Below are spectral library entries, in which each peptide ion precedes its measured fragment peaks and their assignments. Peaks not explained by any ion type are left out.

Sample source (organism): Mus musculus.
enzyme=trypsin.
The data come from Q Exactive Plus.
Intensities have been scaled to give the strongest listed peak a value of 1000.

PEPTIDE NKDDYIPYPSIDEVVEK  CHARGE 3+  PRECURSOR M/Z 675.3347
[147.113,525] <y1>
[171.076,211] <b3-NH3(2+)>
[226.118,86] <b2-NH3>
[258.145,105] <y2-H2O>
[276.157,81] <y2>
[394.121,94] <internal-DDY>
[508.264,261] <y9(2+)>
[542.246,109] <internal-PSIDE>
[636.257,397] <b5>
[641.311,223] <internal-PSIDEV>
[718.360,220] <y6>
[749.339,1000] <b6>
[831.442,128] <y7>
[918.477,274] <y8>
[997.513,91] <y9-H2O>
[1009.459,98] <b8>
[1015.528,946] <y9>
Match confidence: 99%